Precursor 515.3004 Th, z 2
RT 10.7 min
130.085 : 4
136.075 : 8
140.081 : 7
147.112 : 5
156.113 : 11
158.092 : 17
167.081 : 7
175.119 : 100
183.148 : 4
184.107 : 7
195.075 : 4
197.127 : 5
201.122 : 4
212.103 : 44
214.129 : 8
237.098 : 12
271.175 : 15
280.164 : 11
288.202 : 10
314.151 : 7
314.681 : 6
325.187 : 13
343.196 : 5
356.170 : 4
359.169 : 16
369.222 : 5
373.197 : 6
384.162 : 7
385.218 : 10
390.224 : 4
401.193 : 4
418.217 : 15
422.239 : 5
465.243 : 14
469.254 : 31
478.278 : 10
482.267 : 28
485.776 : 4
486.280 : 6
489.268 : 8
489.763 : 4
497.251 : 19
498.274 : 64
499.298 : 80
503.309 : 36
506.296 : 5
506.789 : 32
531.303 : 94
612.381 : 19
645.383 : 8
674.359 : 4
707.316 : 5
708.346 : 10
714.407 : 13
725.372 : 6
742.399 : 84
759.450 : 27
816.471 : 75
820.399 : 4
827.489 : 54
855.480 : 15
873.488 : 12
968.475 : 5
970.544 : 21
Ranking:
  (cam)-RGFIPNIR [75%]
  something unlisted [25%]
Observed mass: 1028.586 Da
Assigned peaks:
y1	175.119
y2	288.202
y4	499.298
y5	612.381
y6	759.450
y7	816.471
b1	214.129
b3	418.217
b4	531.303
b5++	314.681
b6	742.399
b7	855.480
y1-NH3	158.092
y2-NH3	271.175
y3-NH3	385.218
y4-NH3	482.267
b3-NH3	401.193
b6-NH3	725.372
a3	390.224
a4	503.309
a6	714.407
a7	827.489
precursor-H2O++	506.296
precursor-NH3++	506.789
internal-PN-CO	184.107
internal-PN	212.103
internal-IPN	325.187

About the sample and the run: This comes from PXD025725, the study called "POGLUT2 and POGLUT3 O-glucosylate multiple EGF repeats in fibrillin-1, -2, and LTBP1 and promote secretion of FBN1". The sample derives from Homo sapiens. The sample: strain: HEK293T; material: recombinant protein purified from conditioned medium; genotype: wild type; protein: FBN1 N-terminal fragment. The proteins underwent trypsin digestion. The peptide ions were fragmented by HCD; the mass spectrometer was Q Exactive.